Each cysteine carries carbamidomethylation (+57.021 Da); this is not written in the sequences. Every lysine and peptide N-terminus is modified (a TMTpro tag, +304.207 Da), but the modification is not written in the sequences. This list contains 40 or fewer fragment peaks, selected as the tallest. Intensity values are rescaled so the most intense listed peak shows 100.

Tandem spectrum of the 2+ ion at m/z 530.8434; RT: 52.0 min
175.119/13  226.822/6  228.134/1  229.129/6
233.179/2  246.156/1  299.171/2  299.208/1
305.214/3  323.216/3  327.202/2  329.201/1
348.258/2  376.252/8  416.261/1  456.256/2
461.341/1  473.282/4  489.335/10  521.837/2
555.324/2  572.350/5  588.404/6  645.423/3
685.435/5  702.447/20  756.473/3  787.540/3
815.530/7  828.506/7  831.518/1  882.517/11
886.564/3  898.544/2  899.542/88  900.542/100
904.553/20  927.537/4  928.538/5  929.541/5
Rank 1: AIVGGIAR
Probability: 0.99
Formula: C41[13C]7H86N12[15N]2O12
Theoretical neutral mass: 1059.6725 Da
Share of listed intensity explained: 30%
Bonds covered: 7 of 7
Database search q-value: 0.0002
Observed mass: 1059.672 Da
Order not shown by the fragments: none
Interpreted peaks: y1 (175.119), y2 (246.156), y4 (416.261), y5 (473.282), y6 (572.350), y7 (685.435), b1 (376.252), b2 (489.335), b3 (588.404), b4 (645.423), b5 (702.447), b6 (815.530), b7 (886.564), y2-NH3 (229.129), y5-NH3 (456.256), y6-NH3 (555.324), a1 (348.258), a2 (461.341), a6 (787.540), precursor-H2O++ (521.837), internal-GGI (228.134), internal-GGIA (299.171), internal-IVGG (327.202), tag ion (305.214)

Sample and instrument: The digest was prepared with trypsin. The data come from Orbitrap Fusion Lumos.